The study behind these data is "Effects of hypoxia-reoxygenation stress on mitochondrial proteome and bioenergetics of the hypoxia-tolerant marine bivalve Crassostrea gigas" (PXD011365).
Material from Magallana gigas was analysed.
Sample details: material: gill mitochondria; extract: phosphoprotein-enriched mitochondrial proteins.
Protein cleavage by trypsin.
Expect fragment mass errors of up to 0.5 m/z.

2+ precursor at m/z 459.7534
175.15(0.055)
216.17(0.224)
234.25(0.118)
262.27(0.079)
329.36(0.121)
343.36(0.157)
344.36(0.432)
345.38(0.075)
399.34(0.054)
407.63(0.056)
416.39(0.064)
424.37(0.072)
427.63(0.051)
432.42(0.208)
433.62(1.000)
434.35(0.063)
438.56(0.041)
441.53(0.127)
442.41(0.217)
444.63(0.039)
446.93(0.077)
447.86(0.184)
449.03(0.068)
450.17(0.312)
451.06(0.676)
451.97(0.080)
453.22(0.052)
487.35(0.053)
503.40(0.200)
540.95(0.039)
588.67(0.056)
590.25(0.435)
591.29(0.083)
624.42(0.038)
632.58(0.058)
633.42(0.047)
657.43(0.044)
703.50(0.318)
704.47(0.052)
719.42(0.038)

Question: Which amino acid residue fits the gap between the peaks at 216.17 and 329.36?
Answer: The gap amounts to 113.19; the matching residue is leucine or isoleucine (L/I) at residue mass 113.08.

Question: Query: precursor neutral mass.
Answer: 917.492 Da = 2 × (m/z − 1.00728).

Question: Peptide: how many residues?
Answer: Number of residues: 9.

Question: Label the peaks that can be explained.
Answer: [(175.15, "y1 +R"), (262.27, "y2 +S"), (432.42, "y4 +GL"), (503.40, "y5 +A"), (590.25, "y6 +S"), (703.50, "y7 +L"), (216.17, "b2 +TN"), (329.36, "b3 +L"), (416.39, "b4 +S"), (487.35, "b5 +A"), (657.43, "b7 +GL"), (343.36, "y7-H2O^2"), (399.34, "b4-NH3"), (451.06, "prec-H2O^2"), (591.29, "y6 iso1"), (704.47, "y7 iso1")]

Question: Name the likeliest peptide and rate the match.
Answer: TNLSAGLSR
Chance of being right: 0.99

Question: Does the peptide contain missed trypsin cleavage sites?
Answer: Count: 0.

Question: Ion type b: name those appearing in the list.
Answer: b2, b3, b4, b5 and b7.

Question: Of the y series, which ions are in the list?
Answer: y1, y2, y4, y5, y6 and y7.

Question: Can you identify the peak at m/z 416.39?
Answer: The ion observed at m/z 416.39 is b4. It represents the first 4 residues (TNLS), charge 1+.